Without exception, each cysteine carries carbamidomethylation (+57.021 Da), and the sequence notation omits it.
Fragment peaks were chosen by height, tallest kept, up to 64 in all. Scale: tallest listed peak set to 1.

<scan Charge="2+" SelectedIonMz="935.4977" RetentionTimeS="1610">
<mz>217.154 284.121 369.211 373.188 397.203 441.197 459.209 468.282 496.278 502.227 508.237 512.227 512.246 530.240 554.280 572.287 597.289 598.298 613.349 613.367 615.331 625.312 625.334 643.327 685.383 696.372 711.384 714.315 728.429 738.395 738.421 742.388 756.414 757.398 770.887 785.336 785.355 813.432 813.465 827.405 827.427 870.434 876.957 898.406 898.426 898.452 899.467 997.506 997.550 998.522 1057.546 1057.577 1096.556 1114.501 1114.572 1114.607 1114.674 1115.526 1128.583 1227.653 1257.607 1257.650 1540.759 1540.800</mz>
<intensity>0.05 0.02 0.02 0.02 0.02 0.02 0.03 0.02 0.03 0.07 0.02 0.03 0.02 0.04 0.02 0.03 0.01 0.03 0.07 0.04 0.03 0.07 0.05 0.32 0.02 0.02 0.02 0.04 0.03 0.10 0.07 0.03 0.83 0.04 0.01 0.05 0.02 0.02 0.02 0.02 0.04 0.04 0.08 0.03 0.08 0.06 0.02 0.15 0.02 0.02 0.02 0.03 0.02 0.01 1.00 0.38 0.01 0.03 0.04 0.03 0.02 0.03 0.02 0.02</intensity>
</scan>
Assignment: ALSEELIPGFAEPDAIVV (prob. 90%)
Formula: C86H136N18O28; Monoisotopic mass: 1868.9771 Da; Precursor error: +2.0 ppm; Bonds covered: 8 of 17; Measured neutral mass: 1868.981 Da
Annotation: 217.154 [y2] | 284.121 [PDA internal] | 373.188 [PGFA internal] | 397.203 [PDAI internal] | 459.209 [LSEE internal] | 502.227 [PGFAE internal] | 512.227 [b5-H2O] | 530.240 [b5] | 613.349 [y6] | 615.331 [a6] | 625.312 [b6-H2O] | 643.327 [b6] | 738.395 [b7-H2O] | 742.388 [y7] | 756.414 [b7] | 813.432 [y8] | 1057.546 [b10] | 1096.556 [y11-H2O] | 1114.572 [y11] | 1128.583 [b11] | 1227.653 [y12] | 1257.650 [b12] | 1540.759 [b15]

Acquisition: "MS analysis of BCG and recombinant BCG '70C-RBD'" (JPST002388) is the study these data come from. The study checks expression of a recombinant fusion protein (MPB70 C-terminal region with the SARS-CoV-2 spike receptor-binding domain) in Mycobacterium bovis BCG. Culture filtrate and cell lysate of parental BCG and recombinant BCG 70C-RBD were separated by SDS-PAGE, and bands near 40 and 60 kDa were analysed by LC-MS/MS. Sample conditions: organism: Mycobacterium bovis BCG; medium: Sauton medium; extract: SDS-PAGE gel band, in-gel trypsin digest. Proteolytic enzyme: trypsin. Spectrometer: TripleTOF 5600.